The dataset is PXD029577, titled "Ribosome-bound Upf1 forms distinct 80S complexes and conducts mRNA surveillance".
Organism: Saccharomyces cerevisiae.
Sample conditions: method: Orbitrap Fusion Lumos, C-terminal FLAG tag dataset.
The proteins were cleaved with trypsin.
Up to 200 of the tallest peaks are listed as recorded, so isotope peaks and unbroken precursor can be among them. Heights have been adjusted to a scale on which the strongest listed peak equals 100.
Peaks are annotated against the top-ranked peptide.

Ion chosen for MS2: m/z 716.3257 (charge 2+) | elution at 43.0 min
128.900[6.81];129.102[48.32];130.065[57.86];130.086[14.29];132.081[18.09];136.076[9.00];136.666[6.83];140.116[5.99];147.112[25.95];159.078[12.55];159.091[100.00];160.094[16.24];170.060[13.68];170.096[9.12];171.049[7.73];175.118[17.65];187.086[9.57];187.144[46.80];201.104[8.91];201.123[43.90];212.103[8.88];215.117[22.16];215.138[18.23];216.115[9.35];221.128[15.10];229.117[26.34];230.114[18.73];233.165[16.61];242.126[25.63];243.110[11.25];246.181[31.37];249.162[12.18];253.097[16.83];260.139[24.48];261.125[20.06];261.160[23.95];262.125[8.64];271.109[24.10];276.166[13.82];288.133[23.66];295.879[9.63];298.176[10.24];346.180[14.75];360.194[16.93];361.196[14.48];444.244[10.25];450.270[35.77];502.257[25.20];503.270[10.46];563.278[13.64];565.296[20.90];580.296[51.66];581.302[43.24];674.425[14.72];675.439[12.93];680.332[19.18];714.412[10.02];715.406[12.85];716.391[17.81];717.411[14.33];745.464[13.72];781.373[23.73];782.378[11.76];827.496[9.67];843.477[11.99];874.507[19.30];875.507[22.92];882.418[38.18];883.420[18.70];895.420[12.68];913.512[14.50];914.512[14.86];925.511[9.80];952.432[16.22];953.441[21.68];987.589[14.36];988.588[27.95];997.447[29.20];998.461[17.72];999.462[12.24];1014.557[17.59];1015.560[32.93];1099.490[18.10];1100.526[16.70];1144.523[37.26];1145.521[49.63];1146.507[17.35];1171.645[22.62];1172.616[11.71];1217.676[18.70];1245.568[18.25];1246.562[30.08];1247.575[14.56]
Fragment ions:
mz,ion
147.112,y1 +K
246.181,y2 +V
450.270,y4 +GF
565.296,y5 +D
680.332,y6 +D
781.373,y7 +T
882.418,y8 +T
997.447,y9 +D
1144.523,y10 +F
1245.568,y11 +T
288.133,b2 +WT
129.102,y1-H2O
130.086,y1-NH3
260.139,a2
159.091,Imm-W
160.094,Imm-W iso1
782.378,y7 iso1
883.420,y8 iso1
1145.521,y10 iso1
Interpretation: WTFDTTDDGFVK
Certainty: secure
Other possibilities: none
Calculated mass: 1430.6354 Da
Error: +1.0 ppm
Source protein: U3 small nucleolar RNA-associated protein 21 (UTP21, Q06078)
Residues: 453-464
Taxon: Saccharomyces cerevisiae
Measured neutral mass: 1430.637 Da
Another precursor seems to contribute: VELKDSVFEFGWEPHGNR, 3+, precursor 716.02. Ions: y1 175.118, b2 229.117, y3 346.180, y5 580.296, y7 895.420, y8 952.432